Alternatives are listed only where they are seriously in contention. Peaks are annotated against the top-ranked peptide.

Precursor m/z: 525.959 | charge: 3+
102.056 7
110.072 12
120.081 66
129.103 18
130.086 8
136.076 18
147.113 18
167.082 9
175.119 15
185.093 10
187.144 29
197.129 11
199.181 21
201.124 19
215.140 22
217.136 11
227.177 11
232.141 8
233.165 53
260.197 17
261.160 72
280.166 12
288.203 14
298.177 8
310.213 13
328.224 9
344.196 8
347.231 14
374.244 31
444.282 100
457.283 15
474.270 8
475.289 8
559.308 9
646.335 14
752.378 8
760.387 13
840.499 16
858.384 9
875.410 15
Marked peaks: 147.113 -> y_1 +K, 260.197 -> y_2 +L, 347.231 -> y_3 +S, 444.282 -> y_4 +P, 559.308 -> y_5 +D, 646.335 -> y_6 +S, 760.387 -> y_7 +N, 875.410 -> y_8 +D, 261.160 -> b_2 +IF, 374.244 -> b_3 +L, 129.103 -> y_1-H2O, 130.086 -> y_1-NH3, 858.384 -> y_8-NH3, 233.165 -> a_2, 167.082 -> int PS-H2O, 185.093 -> int PS, 187.144 -> int IT-CO, 197.129 -> int IT-H2O, 199.181 -> int LI-CO, 201.124 -> int SL, 215.140 -> int IT, 227.177 -> int LI, 280.166 -> int PSL-H2O, 298.177 -> int PSL, 310.213 -> int LIT-H2O, 328.224 -> int LIT, 475.289 -> int FLIT, 120.081 -> Imm-F
Candidate peptides:
- IFLITLDNSDPSLK - firm, 98%
Modified residues: none | Theoretical neutral mass: 1574.8556 Da | Protein: Ubiquitin conjugation factor E4 A (UBE4A, Q14139) | Protein positions: 91-104 | Measured neutral mass: 1574.855 Da | Residues whose order the peaks leave open: I1-F2, I4-L6

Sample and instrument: The analysed material came from Homo sapiens. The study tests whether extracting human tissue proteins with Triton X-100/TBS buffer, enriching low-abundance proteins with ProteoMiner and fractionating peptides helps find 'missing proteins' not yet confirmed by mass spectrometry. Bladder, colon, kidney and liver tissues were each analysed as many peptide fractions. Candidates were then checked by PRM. Experimental condition: material: kidney tissue; method: LC-MS/MS, Q Exactive HF. Digest: trypsin. Fragmentation method: HCD.